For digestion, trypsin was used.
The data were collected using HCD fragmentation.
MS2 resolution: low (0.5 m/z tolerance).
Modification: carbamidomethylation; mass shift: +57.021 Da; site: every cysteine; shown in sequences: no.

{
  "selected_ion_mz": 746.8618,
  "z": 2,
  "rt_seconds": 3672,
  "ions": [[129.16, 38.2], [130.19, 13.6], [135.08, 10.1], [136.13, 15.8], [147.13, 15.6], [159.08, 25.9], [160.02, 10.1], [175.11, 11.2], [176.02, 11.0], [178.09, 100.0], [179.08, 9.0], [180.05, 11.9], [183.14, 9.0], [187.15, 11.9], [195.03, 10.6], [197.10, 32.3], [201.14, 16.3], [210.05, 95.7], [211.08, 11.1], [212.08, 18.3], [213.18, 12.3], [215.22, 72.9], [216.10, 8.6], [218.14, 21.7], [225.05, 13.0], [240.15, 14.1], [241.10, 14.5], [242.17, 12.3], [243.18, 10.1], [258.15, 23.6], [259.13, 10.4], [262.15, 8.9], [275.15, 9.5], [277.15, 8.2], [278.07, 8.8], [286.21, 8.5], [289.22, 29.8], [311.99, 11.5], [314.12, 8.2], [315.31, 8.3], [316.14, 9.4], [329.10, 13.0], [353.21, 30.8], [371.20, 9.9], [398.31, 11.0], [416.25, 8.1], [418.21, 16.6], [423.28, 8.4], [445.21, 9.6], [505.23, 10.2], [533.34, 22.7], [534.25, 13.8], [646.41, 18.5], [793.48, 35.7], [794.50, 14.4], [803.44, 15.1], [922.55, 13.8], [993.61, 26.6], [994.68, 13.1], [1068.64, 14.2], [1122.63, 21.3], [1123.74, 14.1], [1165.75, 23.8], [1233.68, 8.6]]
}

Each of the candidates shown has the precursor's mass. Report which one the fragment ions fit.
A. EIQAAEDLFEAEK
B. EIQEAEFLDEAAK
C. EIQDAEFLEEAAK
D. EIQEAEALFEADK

It is B, EIQEAEFLDEAAK. Series b and y, matched ions: 4 for A, 12 for B, 7 for C and 8 for D.

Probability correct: 99%
Fragment ions:
215.22  a2
129.16  y1-H2O
793.48  y7
353.21  b3-H2O
289.22  y3
993.61  y9
533.34  y5
218.14  y2
1122.63  y10
646.41  y6
418.21  y4
201.14  y2-NH3
147.13  y1
794.50  y7 13C
1123.74  y10 13C
922.55  y8
994.68  y9 13C
243.18  b2
371.20  b3